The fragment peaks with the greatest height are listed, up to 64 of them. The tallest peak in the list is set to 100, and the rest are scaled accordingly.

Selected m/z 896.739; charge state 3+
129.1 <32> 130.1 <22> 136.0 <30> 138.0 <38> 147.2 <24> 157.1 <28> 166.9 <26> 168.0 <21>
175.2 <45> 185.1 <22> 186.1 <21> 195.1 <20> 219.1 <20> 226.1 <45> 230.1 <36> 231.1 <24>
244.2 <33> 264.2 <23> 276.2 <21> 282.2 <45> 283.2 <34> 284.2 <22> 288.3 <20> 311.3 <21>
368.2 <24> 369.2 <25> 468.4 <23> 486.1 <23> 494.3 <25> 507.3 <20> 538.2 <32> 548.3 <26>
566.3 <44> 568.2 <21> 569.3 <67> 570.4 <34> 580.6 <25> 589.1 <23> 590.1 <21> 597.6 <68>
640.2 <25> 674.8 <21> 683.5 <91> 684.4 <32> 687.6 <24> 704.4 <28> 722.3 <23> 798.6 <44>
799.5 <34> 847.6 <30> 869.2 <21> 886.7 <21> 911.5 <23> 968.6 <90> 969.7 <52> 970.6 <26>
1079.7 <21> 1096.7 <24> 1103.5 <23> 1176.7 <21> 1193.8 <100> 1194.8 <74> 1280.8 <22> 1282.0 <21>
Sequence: TQAQHSS[Phospho]PGEM[Oxidation]ASSPQGLDNPALLR, probability 75% or TQAQHS[Phospho]SPGEM[Oxidation]ASSPQGLDNPALLR, probability 20%
Too few site-determining ions to place the modification firmly.
Marked peaks under the best match: [(1193.8, "y11"), (683.5, "y6"), (968.6, "y9"), (597.6, "y11++"), (569.3, "y5"), (969.7, "y9 isotope"), (175.2, "y1"), (798.6, "y7"), (566.3, "b5"), (230.1, "b2"), (570.4, "y5 isotope"), (157.1, "y1-H2O"), (548.3, "b5-H2O"), (1096.7, "y10"), (911.5, "y8"), (722.3, "b7-H3PO4"), (1103.5, "b10"), (1280.8, "y12"), (1079.7, "y10-NH3"), (1282.0, "y12 isotope"), (886.7, "y17++"), (1176.7, "y11-NH3"), (288.3, "y2")]

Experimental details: Derived from Mus musculus. MS instrument: Orbitrap Fusion Lumos. Fragment m/z values are accurate only to about 0.5.